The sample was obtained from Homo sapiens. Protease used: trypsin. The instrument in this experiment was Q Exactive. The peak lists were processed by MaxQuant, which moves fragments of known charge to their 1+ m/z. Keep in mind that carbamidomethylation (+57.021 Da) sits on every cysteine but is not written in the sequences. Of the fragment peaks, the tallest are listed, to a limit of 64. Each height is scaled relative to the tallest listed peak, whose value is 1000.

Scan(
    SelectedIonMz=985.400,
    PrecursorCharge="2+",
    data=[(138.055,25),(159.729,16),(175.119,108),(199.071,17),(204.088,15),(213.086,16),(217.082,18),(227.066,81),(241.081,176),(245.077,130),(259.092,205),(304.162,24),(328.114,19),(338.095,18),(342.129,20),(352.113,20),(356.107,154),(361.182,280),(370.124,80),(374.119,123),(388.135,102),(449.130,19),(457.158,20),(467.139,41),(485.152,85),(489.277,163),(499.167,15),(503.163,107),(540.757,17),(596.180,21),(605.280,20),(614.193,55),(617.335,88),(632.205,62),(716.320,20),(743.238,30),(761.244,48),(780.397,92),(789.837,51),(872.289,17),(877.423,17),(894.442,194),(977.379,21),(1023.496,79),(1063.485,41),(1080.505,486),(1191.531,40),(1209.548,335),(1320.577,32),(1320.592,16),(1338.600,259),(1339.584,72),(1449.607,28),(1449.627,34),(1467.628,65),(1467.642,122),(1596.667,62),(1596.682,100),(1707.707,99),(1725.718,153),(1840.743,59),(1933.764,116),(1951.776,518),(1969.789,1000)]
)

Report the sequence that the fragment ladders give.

The neutral mass calculated from the precursor m/z 985.400 and charge 2+ is 1968.785 Da.

y ladder as read from the C-terminus, with water plus a proton (19.018) as the base:
y1 175.119: +156.101 = R
y2 304.162: +129.043 = E
y3 361.182: +57.020 = G
y4 489.277: +128.095 = K
y5 617.335: +128.058 = Q
y6 780.397: +163.062 = Y
y7 894.442: +114.045 = N
y ion 1080.505: +186.063 = a gap that may be W, or A + D, or E + G (this step gives no order)
y ion 1209.548: +129.043 = E
y ion 1338.600: +129.052 = E
y ion 1467.628: +129.028 = E
y ion 1596.682: +129.054 = E
y ion 1725.718: +129.036 = E
y ion 1840.743: +115.025 = D
The gap from the last y ion to the whole peptide (MH+) is 129.05, which corresponds to E

The b ions, taken from the N-terminus, build up from a proton (1.007):
b2 245.077: +244.070 = a gap that may be D + E, or M(+15.99) + P (this step gives no order)
b3 374.119: +129.042 = E
b4 503.163: +129.044 = E
b5 632.205: +129.042 = E
b6 761.244: +129.039 = E

These singly charged ions give only part of the sequence: EDEEEEE[186.063 Da]NYQKGER.

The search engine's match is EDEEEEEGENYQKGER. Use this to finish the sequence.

The gap of 186.063 is GE, calculated 186.064.
Calculated mass 1968.782 Da; observed 1968.785 Da.

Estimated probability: 0.99
Interpreted peaks: {"y1": 175.12, "y2": 304.16, "y3": 361.18, "y4": 489.28, "y5": 617.34, "y6": 780.40, "y7": 894.44, "y9": 1080.51, "y9²⁺": 540.76, "y10": 1209.55, "y10²⁺": 605.28, "y11": 1338.60, "y12": 1467.63, "y13": 1596.68, "y14": 1725.72, "y15": 1840.74, "b2": 245.08, "b3": 374.12, "b4": 503.16, "b5": 632.21, "b6": 761.24, "y7-NH3": 877.42, "y9-NH3": 1063.49, "y10-H2O": 1191.53, "y11-H2O": 1320.58, "y12-H2O": 1449.63, "y13-H2O²⁺": 789.84, "y14-H2O": 1707.71, "b2-H2O": 227.07, "b3-H2O": 356.11, "b4-H2O": 485.15, "b5-H2O": 614.19, "b6-H2O": 743.24, "a2": 217.08, "parent": 1969.79, "internal-EE-H2O": 241.08, "internal-EE": 259.09, "internal-EEE-H2O": 370.12, "internal-EEE": 388.14}